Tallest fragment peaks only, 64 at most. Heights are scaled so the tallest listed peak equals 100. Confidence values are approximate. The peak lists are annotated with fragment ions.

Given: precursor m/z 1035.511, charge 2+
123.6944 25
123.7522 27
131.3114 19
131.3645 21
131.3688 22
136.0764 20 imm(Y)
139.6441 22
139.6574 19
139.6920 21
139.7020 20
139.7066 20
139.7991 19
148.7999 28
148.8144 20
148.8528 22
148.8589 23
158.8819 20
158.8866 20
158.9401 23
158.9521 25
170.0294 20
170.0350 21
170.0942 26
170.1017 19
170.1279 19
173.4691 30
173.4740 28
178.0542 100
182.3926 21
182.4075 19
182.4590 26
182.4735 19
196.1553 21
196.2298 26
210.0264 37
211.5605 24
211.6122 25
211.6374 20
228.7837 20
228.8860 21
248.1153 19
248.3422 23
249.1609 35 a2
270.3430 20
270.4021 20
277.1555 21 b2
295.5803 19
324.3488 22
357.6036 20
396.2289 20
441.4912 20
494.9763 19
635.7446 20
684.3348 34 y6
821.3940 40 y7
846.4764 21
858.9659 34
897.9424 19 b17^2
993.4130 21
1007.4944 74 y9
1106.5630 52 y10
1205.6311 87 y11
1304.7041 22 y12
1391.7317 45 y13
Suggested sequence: YLSDAESVVVSVHHAAEEK [high]
Mods: none
Formula: C90H140N24O32
Monoisotopic mass: 2069.0065 Da
Cleavages seen: 9 of 18
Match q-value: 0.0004
Protein: Large ribosomal subunit protein bL25 (RplY, Q1Q7H1)
Measured neutral mass: 2069.007 Da
Residues whose order the peaks leave open: Y1-L2, S3-E6, S11-V12, H14-E17, E18-K19

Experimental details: The sample was prepared from Candidatus Kuenenia stuttgartensis. Recorded for this sample: run type: fraction series; strain: CSTR1; material: cell extract; extract: size exclusion fraction F18 (0.5 mL); fraction: F18. The protease used was trypsin. The spectra come from Orbitrap Fusion, and fragmentation was by HCD.